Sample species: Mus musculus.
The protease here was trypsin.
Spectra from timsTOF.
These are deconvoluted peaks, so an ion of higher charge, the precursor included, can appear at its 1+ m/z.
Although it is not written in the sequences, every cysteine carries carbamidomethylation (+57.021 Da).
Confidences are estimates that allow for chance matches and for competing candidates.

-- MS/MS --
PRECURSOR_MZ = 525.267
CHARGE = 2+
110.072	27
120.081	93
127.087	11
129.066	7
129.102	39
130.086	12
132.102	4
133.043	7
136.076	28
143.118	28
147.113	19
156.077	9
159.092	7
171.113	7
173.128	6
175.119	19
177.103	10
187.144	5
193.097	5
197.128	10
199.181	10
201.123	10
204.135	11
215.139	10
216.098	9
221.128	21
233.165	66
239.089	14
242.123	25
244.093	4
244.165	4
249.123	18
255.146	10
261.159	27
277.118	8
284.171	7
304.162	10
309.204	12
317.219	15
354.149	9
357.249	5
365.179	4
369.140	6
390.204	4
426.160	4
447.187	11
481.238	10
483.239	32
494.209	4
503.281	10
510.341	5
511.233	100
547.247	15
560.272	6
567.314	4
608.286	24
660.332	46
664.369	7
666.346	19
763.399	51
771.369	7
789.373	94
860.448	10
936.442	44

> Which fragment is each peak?
175.119 [y1], 304.162 [y2], 547.247 [y4], 660.332 [y5], 789.373 [y6], 936.442 [y7], 261.159 [b2], 390.204 [b3], 503.281 [b4], 771.369 [y6-H2O], 233.165 [a2], 120.081 [immonium F]

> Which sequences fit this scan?
  IFEINEER (confidence 99%)